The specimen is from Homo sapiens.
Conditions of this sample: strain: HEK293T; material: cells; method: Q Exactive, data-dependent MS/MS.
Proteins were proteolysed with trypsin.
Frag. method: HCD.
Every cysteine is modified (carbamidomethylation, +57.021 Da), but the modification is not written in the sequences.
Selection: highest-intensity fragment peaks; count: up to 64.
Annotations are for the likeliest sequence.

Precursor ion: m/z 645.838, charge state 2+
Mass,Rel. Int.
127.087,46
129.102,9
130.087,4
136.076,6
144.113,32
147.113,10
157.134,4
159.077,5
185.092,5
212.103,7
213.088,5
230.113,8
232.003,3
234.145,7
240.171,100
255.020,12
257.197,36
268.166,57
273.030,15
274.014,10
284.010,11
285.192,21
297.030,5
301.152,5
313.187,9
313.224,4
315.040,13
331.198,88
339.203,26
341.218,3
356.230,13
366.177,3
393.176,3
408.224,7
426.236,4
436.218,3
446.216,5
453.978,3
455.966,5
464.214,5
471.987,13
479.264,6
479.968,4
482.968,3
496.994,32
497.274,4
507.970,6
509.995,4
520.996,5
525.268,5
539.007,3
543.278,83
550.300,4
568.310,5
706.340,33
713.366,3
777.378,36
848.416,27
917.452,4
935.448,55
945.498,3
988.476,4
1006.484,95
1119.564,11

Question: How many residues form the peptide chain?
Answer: 12 amino acid residues.

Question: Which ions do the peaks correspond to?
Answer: [(147.113, "y1 +K"), (234.145, "y2 +S"), (331.198, "y3 +P"), (543.278, "y5 +PD"), (706.340, "y6 +Y"), (777.378, "y7 +A"), (848.416, "y8 +A"), (935.448, "y9 +S"), (1006.484, "y10 +A"), (1119.564, "y11 +L"), (285.192, "b2 +[Carbamyl]-KL"), (356.230, "b3 +A"), (129.102, "y1-18"), (130.087, "y1-17"), (313.187, "y3-18"), (525.268, "y5-18"), (988.476, "y10-18"), (268.166, "b2-17"), (339.203, "b3-17"), (426.236, "b4-17"), (497.274, "b5-17"), (568.310, "b6-17"), (144.113, "a1"), (257.197, "a2"), (159.077, "internal AS"), (185.092, "internal PS"), (212.103, "internal ASA-18"), (213.088, "internal PD"), (230.113, "internal ASA"), (301.152, "internal ASAA"), (393.176, "internal SAAY"), (136.076, "Imm-Y")]

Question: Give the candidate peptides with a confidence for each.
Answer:
  [Carbamyl]-KLASAAYPDPSK | 85%
  K[Carbamyl]LASAAYPDPSK | 10%
The doubt is over which residue is modified.

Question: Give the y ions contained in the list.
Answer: y1, y2, y3, y5, y6, y7, y8, y9, y10 and y11.